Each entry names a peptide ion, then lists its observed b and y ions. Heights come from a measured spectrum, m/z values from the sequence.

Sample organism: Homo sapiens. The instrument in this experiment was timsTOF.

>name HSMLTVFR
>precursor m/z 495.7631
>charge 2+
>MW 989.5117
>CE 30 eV
# Product m/z	rel. int.	Annotation
225.098	14	b2
322.187	12	y2
356.139	15	b3
421.256	9	y3
469.223	7	b4
522.303	16	y4
570.270	13	b5
635.388	27	y5
669.339	6	b6
766.428	50	y6
816.407	8	b7
853.460	100	y7

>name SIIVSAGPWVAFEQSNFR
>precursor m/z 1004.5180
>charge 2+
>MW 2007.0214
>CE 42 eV
# Product m/z	rel. int.	Annotation
314.207	100	b3
413.276	54	b4
436.230	69	y3
500.308	59	b5
523.262	41	y4
571.345	21	b6
628.366	37	b7
780.363	30	y6
911.499	37	b9
927.432	43	y7
998.469	34	y8
1010.567	25	b10
1081.604	27	b11
1097.537	45	y9
1283.617	22	y10
1380.670	25	y11
1437.691	88	y12
1508.728	30	y13
1595.760	34	y14

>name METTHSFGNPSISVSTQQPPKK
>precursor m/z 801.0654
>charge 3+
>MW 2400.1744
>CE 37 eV
# Product m/z	rel. int.	Annotation
261.090	64	b2
275.208	22	y2
372.261	37	y3
463.186	45	b4
469.313	91	y4
506.793	41	y9^2+
551.735	75	b10^2+
595.251	40	b11^2+
597.372	36	y5
600.245	45	b5
606.851	51	y11^2+
687.277	31	b6
695.309	39	b13^2+
698.893	60	y13^2+
725.430	41	y6
744.843	37	b14^2+
755.915	64	y14^2+
784.426	31	y15^2+
788.359	59	b15^2+
826.478	68	y7
834.345	31	b7
891.367	51	b8
902.912	48	b17^2+
913.510	42	y8
966.941	61	b18^2+
970.005	45	y18^2+
1005.409	24	b9
1012.579	24	y9
1015.468	66	b19^2+
1071.053	49	y20^2+
1099.611	50	y10
1128.042	100	b21^2+
1212.695	19	y11

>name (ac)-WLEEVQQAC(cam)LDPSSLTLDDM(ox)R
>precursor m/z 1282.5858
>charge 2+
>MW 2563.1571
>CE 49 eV
# Product m/z	rel. int.	Annotation
699.335	100	b5
879.424	69	y7
1186.520	72	b9
1414.631	78	b11
1685.748	78	b14

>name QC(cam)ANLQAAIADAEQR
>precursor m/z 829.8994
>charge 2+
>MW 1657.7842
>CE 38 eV
# Product m/z	rel. int.	Annotation
289.096	23	b2
303.178	34	y2
360.134	48	b3
432.220	35	y3
474.177	35	b4
503.257	60	y4
587.261	60	b5
618.284	19	y5
689.321	100	y6
715.319	58	b6
786.356	31	b7
802.405	74	y7
857.393	29	b8
873.442	62	y8
944.480	53	y9
970.477	33	b9
1041.515	40	b10
1072.538	48	y10
1185.622	21	y11
1299.665	41	y12
1370.702	11	y13

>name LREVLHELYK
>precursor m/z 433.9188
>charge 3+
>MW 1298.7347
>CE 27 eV
# Product m/z	rel. int.	Annotation
270.192	31	b2
310.176	45	y2
345.184	46	y5^2+
374.727	64	b6^2+
399.235	65	b3
423.260	26	y3
439.248	89	b7^2+
451.261	30	y7^2+
495.790	44	b8^2+
498.303	100	b4
552.303	38	y4
577.322	74	b9^2+
611.388	62	b5
689.362	43	y5
748.446	42	b6
877.489	37	b7
901.514	19	y7
990.573	17	b8

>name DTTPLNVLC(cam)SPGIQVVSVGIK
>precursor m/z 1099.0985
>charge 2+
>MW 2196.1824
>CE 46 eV
# Product m/z	rel. int.	Annotation
217.082	33	b2
317.218	53	y3
318.130	36	b3
503.319	21	y5
528.266	56	b5
602.387	56	y6
642.309	35	b6
701.456	62	y7
741.378	32	b7
829.514	21	y8
854.462	21	b8
1014.492	65	b9
1096.672	100	y11
1101.525	81	b10
1183.704	52	y12
1198.577	24	b11
1255.599	18	b12
1343.735	44	y13
1456.819	58	y14
1595.810	47	b15

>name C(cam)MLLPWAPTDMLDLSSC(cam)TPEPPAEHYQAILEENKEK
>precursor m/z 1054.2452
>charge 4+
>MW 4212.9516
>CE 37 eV
# Product m/z	rel. int.	Annotation
292.078	27	b2
405.162	38	b3
445.235	21	y7^2+
501.777	31	y8^2+
518.247	100	b4
615.299	13	b5
801.379	24	b6
872.416	48	b7
948.479	38	y16^2+
969.469	24	b8
1002.547	38	y8
1013.000	24	y17^2+
1061.526	26	y18^2+
1070.516	34	b9
1112.050	46	y19^2+
1185.543	12	b10
1192.065	42	y20^2+
1235.581	44	y21^2+
1279.097	21	y22^2+
1316.584	14	b11
1335.639	25	y23^2+
1429.668	29	b12
1657.779	12	b14
1671.779	19	y29^2+

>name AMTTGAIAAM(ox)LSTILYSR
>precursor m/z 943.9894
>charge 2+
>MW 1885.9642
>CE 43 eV
# Product m/z	rel. int.	Annotation
425.214	97	y3
462.202	91	b5
533.239	55	b6
538.298	58	y4
646.323	89	b7
651.382	40	y5
717.360	49	b8
752.430	55	y6
788.397	61	b9
839.462	81	y7
952.546	64	y8
1048.517	63	b11
1099.582	62	y9
1135.549	53	b12
1170.619	60	y10
1241.656	100	y11
1354.740	63	y12
1482.798	46	y14

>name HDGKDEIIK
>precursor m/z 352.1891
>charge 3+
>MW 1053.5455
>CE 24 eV
# Product m/z	rel. int.	Annotation
253.093	33	b2
260.197	53	y2
277.122	96	b5^2+
310.115	53	b3
341.643	73	b6^2+
438.210	54	b4
459.251	36	y8^2+
502.324	40	y4
553.237	48	b5
617.350	60	y5
682.279	100	b6
745.445	75	y6
795.363	46	b7

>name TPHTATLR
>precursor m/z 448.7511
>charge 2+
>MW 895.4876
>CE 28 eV
# Product m/z	rel. int.	Annotation
288.203	13	y2
336.167	10	b3
389.251	7	y3
460.288	35	y4
508.251	8	b5
561.336	100	y5
609.299	13	b6
698.394	25	y6
795.447	10	y7

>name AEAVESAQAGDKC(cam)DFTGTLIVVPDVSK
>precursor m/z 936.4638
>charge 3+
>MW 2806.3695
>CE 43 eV
# Product m/z	rel. int.	Annotation
234.145	12	y2
272.124	27	b3
333.213	17	y3
371.193	12	b4
428.761	22	y8^2+
448.240	15	y4
500.235	12	b5
545.293	93	y5
564.337	18	y11^2+
587.267	27	b6
644.361	50	y6
658.304	18	b7
659.291	10	b13^2+
743.430	100	y7
786.363	34	b8
790.338	21	b15^2+
840.862	19	b16^2+
856.514	74	y8
857.400	18	b9
869.373	12	b17^2+
889.971	10	y16^2+
919.897	17	b18^2+
969.598	41	y9
975.996	21	y18^2+
976.439	27	b19^2+
1011.514	17	y19^2+
1029.448	11	b11
1032.981	30	b20^2+
1070.646	19	y10
1075.544	10	y20^2+
1082.515	36	b21^2+
1111.062	13	y21^2+
1127.667	28	y11
1154.578	22	y22^2+
1157.543	8	b12
1219.099	20	y23^2+
1228.715	26	y12
1268.634	11	y24^2+
1287.623	7	b25^2+
1304.152	11	y25^2+
1317.574	7	b13
1432.601	12	b14
1650.841	8	y15

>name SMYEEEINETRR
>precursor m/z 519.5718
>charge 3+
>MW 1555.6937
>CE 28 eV
# Product m/z	rel. int.	Annotation
382.143	6	b3
394.722	10	y6^2+
459.244	5	y7^2+
511.186	2	b4
523.765	10	y8^2+
588.286	19	y9^2+
640.228	6	b5
669.818	100	y10^2+
675.353	3	y5
735.338	10	y11^2+
788.437	2	y6
1046.522	4	y8

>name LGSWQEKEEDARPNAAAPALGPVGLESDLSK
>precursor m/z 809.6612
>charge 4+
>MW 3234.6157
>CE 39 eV
# Product m/z	rel. int.	Annotation
347.229	11	y3
415.214	10	b7^2+
444.224	15	b4
462.256	19	y4
522.782	100	y10^2+
549.288	8	y5
551.293	14	y11^2+
572.283	13	b5
607.835	10	y12^2+
678.330	11	y6
691.880	24	y14^2+
727.398	11	y15^2+
791.415	10	y7
848.436	37	y8
856.405	12	b15^2+
891.924	15	b16^2+
927.442	17	b17^2+
947.504	18	y9
958.463	8	b8
975.969	15	b18^2+
1011.487	26	b19^2+
1044.557	14	y10
1068.029	12	b20^2+
1087.505	7	b9
1096.540	16	b21^2+
1101.579	14	y11
1194.601	10	b23^2+
1214.663	6	y12
1223.111	10	b24^2+
1285.700	5	y13
1489.746	5	y28^2+